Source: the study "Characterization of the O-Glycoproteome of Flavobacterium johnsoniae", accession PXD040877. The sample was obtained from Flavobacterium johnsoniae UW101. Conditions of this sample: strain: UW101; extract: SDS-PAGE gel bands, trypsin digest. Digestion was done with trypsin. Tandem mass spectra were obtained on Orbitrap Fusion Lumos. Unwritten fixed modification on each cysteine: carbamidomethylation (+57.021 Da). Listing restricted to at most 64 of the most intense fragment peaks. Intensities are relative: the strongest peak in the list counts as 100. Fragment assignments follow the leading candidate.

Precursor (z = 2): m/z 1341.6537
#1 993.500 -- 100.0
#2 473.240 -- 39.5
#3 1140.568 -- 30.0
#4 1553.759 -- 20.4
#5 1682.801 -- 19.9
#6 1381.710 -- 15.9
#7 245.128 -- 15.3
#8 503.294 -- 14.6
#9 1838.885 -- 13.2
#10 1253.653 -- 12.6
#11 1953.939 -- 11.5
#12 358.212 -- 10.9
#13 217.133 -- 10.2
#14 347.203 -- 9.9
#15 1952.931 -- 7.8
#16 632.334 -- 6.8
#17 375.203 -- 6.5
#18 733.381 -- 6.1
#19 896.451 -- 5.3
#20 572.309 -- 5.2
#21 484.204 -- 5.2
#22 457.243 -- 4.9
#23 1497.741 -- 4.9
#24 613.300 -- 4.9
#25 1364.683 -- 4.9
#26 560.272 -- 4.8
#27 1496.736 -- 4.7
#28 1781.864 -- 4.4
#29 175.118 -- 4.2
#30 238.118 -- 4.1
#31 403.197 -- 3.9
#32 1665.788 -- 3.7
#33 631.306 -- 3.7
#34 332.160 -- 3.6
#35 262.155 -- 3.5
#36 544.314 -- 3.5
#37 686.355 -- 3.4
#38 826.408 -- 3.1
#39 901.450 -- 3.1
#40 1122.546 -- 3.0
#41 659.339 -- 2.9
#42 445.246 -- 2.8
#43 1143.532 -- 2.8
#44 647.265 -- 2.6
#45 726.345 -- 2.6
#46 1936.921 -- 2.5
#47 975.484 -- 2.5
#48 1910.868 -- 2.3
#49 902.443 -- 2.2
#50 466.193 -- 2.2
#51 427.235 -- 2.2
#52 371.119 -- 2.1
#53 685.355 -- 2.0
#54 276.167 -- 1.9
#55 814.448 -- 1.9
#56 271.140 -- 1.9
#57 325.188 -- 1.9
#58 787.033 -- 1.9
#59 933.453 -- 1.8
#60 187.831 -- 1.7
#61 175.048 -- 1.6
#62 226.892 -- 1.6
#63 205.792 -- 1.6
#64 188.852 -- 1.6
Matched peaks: y(1) +R at 175.118 | y(2) +T at 276.167 | y(3) +A at 347.203 | y(5) +GV at 503.294 | y(6) +E at 632.334 | y(7) +T at 733.381 | y(8) +Y at 896.451 | y(9) +P at 993.500 | y(10) +F at 1140.568 | y(11) +L at 1253.653 | y(12) +Q at 1381.710 | y(13) +D at 1496.736 | y(14) +G at 1553.759 | y(15) +E at 1682.801 | y(16) +V at 1781.864 | y(17) +G at 1838.885 | y(18) +N at 1952.931 | b(4) at 403.197 | b(6) +LD at 631.306 | y(9)-H2O at 975.484 | y(12)-NH3 at 1364.683 | y(15)-NH3 at 1665.788 | b(3)-H2O at 238.118 | b(6)-H2O at 613.300 | b(8)-H2O at 826.408 | a(4) at 375.203 | internal PF-CO at 217.133 | internal PF at 245.128 | internal VNG at 271.140 | internal SPF at 332.160 | internal PFL at 358.212 | internal SPFL at 445.246 | internal PFLD at 473.240 | internal PFLDV at 572.309 | y(13) 13C at 1497.741 | y(18) 13C at 1953.939
Best match: ASPFLDVNGVEGDQLFPYTEGVATR (99%)
Modified residues: none; Molecular formula: C120H180N30O40; Share of listed intensity explained: 85%; Backbone bonds with an ion: 19 of 24; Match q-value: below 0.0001; Source protein: Uncharacterized protein (Fjoh_2883, A5FFX1); Organism: Flavobacterium johnsoniae; Neutral mass: 2681.293 Da; Residues whose order the peaks leave open: A1-F4, L5-D6, G21-V22